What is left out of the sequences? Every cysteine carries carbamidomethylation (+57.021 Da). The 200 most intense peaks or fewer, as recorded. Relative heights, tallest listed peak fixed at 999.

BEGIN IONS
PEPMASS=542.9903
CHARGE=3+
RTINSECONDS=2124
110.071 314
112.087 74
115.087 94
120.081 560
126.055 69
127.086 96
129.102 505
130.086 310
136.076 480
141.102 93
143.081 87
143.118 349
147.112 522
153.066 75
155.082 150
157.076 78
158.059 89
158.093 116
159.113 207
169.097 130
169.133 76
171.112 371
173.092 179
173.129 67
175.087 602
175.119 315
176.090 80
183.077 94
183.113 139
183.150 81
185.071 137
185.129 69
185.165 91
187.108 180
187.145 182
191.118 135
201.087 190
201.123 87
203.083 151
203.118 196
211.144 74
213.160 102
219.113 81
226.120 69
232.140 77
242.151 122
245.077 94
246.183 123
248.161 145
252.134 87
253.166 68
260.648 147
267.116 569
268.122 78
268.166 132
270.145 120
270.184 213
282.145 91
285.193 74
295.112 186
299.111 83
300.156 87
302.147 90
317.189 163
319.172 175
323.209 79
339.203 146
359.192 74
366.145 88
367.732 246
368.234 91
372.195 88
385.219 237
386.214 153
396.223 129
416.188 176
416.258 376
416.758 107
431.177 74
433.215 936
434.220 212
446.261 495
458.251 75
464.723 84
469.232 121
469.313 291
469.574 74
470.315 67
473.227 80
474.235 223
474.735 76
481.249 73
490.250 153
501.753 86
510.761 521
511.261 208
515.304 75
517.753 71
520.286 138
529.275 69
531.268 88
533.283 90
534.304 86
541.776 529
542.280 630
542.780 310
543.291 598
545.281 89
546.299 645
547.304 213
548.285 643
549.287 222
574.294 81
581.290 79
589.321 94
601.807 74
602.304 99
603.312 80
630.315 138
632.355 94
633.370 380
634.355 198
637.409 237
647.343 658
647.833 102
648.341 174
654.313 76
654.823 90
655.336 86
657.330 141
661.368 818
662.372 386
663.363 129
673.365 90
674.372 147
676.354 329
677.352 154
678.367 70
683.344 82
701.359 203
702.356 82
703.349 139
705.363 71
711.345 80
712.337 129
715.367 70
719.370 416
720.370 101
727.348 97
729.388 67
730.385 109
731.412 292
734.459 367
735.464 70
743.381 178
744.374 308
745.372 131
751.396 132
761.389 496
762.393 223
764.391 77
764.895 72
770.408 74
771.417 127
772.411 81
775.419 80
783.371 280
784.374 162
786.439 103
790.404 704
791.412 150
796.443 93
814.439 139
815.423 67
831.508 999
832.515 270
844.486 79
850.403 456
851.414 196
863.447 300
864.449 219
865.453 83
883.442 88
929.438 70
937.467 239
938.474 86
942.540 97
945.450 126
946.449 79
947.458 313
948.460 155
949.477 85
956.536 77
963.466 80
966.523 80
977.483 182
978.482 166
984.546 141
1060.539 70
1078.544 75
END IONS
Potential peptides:
1) VSTLGPLQPPPAPPKK: strong
Mods: none
Calculated monoisotopic mass: 1625.9505 Da
Matched intensity: 14%
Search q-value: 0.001
Protein: Liprin-alpha 4 (Ppfia4, B8QI36)
Position in protein: 1149-1164
Residues whose order the peaks leave open: V1-S2, T3-Q8, P11-A12, P13-K15
Identified fragments: 129.10 y1-H2O, 130.09 y1-NH3, 147.11 y1, 159.11 a2, 169.10 b2-H2O, 187.11 b2, 270.15 b3-H2O, 367.73 y7 2+, 368.23 y7 2+ iso1, 416.26 y8 2+, 416.76 y8 2+ iso1, 469.31 y4, 470.32 y4 iso1, 637.41 y6, 734.46 y7, 735.46 y7 iso1, 831.51 y8, 832.52 y8 iso1, 942.54 y9-NH3
Another precursor seems to contribute: EAVAMESFAK (2+, m/z 541.76): 201.09 b2, 300.16 b3, 581.29 y5, 712.34 y6, 783.37 y7

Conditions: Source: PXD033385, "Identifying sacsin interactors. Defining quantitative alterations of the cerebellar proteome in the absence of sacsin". Species in the dataset: Homo sapiens and Mus musculus. Recorded for this sample: strain: C57BL/6; material: cerebellum; genotype: Sacs knockout; extract: whole tissue lysate (8 M urea); method: Orbitrap Exploris 480. The digesting enzyme was trypsin. Dissociation method: HCD.